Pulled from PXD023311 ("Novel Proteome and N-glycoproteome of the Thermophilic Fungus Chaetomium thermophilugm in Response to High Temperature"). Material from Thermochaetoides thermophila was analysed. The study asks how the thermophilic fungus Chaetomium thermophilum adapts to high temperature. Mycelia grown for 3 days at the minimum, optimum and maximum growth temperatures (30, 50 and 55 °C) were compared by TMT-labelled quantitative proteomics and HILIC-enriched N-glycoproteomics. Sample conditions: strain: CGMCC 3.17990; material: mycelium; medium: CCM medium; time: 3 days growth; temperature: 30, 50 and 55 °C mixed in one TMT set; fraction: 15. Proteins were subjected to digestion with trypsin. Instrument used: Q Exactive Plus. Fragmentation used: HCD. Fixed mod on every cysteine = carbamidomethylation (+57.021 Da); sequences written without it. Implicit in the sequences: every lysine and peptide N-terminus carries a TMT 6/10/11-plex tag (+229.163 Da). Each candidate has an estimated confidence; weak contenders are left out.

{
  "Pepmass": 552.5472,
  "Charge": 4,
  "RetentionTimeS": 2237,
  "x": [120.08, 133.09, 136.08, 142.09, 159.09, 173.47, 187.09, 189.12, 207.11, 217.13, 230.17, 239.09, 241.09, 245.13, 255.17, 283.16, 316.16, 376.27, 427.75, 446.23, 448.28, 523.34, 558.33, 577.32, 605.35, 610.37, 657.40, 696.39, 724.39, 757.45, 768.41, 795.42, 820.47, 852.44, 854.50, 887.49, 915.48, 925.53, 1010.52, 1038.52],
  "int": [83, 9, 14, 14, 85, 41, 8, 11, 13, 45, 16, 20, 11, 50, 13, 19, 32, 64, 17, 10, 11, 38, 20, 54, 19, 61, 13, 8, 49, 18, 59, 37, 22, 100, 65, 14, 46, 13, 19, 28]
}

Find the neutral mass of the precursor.
2206.160 Da; that is (m/z − 1.00728) times 4.

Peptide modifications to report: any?
No modification to report.

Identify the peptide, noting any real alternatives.
FAEFAGWPFAPFSFK - almost certain

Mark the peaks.
y1+: 376.27
y2+: 523.34
y3+: 610.37
y4+: 757.45
y5+: 854.50
y5++: 427.75
y6+: 925.53
b2+: 448.28
b3+: 577.32
b4+: 724.39
b5+: 795.42
b6+: 852.44
b7+: 1038.52
a4+: 696.39
a7+: 1010.52
internal PF-CO: 217.13
internal PF: 245.13
internal PFA: 316.16
F immonium: 120.08
W immonium: 159.09
intact tag: 230.17

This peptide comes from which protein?
V-type proton ATPase subunit a (CTHT_0006730, G0RYH7, Chaetomium thermophilum), residues 850 to 864.

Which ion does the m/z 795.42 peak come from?
The ion b5+ gives the peak at m/z 795.42; it corresponds to the first 5 residues (FAEFA), charge 1+.

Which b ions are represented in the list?
b2, b3, b4, b5, b6 and b7.